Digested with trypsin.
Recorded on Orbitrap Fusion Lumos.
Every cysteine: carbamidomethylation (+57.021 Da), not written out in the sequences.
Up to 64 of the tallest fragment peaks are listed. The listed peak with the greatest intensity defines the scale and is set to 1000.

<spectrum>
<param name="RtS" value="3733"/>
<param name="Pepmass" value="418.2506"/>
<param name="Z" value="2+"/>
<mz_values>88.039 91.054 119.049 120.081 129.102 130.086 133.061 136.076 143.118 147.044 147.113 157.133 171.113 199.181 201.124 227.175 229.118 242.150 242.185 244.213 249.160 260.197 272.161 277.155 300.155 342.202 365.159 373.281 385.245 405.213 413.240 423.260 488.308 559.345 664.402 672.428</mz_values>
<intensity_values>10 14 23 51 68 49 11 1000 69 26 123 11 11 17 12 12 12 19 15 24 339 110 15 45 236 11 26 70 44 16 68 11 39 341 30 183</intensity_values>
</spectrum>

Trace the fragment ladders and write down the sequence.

The precursor at m/z 418.2506, charge 2+, has a neutral mass of 834.487 Da.

y series (read from the C-terminus; start 19.018, water plus a proton):
y1 147.113: +128.095 = K
y2 260.197: +113.084 = L/I
y3 373.281: +113.084 = L/I
y4 488.308: +115.027 = D
y5 559.345: +71.037 = A
y6 672.428: +113.083 = L/I
Subtracting the last y ion from MH+: 163.07 = Y

The match is YLADLLK (calculated mass 834.485 Da). The steps do not tell L from I, so the letters chosen there are not shown by the ladders.

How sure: 99%
Ions assigned: 147.11 is y1 +K, 260.20 is y2 +L, 373.28 is y3 +L, 488.31 is y4 +D, 559.35 is y5 +A, 672.43 is y6 +L, 277.16 is b2 +YL, 129.10 is y1-H2O, 130.09 is y1-NH3, 242.19 is y2-H2O, 249.16 is a2, 199.18 is int. LL-CO, 201.12 is int. DL-CO, 227.18 is int. LL, 229.12 is int. DL, 300.16 is int. LAD, 342.20 is int. DLL, 413.24 is int. LADL, 88.04 is imm. D, 136.08 is imm. Y